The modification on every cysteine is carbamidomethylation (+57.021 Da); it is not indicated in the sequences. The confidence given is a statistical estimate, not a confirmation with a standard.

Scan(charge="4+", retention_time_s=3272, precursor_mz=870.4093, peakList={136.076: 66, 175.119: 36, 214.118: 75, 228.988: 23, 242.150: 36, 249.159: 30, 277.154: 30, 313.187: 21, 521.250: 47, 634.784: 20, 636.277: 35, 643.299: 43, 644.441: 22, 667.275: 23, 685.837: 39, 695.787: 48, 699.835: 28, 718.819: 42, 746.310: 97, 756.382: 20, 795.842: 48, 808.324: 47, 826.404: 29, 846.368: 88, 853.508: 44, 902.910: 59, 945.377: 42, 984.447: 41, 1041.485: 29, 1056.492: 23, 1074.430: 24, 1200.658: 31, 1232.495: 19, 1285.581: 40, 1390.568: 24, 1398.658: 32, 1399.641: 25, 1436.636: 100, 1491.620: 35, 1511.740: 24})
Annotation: y1+ (175.119), y5+ (521.250), y6+ (636.277), y8+ (808.324), y9+ (945.377), y10+ (1074.430), y12+ (1232.495), y13++ (667.275), y14+ (1390.568), y14++ (695.787), y15+ (1491.620), y15++ (746.310), y16++ (795.842), y17++ (846.368), y18++ (902.910), y19++ (984.447), b2+ (214.118), b3+ (313.187), b12+ (1285.581), b12++ (643.299), b13+ (1398.658), b13++ (699.835), b14+ (1511.740), b14++ (756.382), b12-NH3++ (634.784), internal-LY-CO (249.159), internal-LY (277.154), imm(Y) (136.076)
Proposed peptide: VNVNTGDREDQGILYLTVTGTSAEHGDDGMTGR - 0.99
Modified residues: none; Calculated monoisotopic mass: 3477.6067 Da; Precursor error: +0.4 ppm; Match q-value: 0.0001; Observed mass: 3477.608 Da; Order not shown by the fragments: V1-N2, N4-G12, S22-A23, G26-D27, G29-G32

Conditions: The sample: organism: Metallosphaera javensis; material: whole cells; treatment: none (host monoculture). Cleaved with trypsin. Instrument used: Orbitrap Exploris 480. Fragmentation used: HCD.